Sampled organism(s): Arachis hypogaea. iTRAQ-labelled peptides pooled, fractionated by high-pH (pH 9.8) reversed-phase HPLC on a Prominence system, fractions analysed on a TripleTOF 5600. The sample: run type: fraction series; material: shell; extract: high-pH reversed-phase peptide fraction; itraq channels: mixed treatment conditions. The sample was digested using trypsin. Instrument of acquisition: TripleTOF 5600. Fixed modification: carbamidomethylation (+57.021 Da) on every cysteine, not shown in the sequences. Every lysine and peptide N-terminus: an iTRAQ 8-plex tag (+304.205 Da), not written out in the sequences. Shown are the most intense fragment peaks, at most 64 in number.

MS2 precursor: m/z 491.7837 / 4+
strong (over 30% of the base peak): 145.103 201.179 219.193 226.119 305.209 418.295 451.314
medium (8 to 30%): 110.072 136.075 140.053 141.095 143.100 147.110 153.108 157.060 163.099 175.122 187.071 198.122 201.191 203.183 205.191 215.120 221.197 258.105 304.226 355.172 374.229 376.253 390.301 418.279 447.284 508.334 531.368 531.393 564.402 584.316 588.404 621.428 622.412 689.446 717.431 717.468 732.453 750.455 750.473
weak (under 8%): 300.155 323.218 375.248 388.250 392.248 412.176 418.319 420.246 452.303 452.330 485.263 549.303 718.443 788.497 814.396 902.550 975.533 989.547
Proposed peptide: LLGEANSPQEGLK (confidence 0.99)
PTMs: only the fixed ones
Calculated monoisotopic mass: 1963.1200 Da
Share of listed intensity explained: 40%
Residues whose order the peaks leave open: P8-Q9
Peaks accounted for:
418.30: b1
451.31: y1
305.21: intact tag
717.43: b4
588.40: b3
531.37: b2
390.30: a1
564.40: y2
732.45: y4-H2O
621.43: y3
258.11: GEA internal
750.47: y4
689.45: a4
412.18: PQEG internal
989.55: b7
300.16: LGE internal
788.50: b5
902.55: b6
718.44: b4 isotope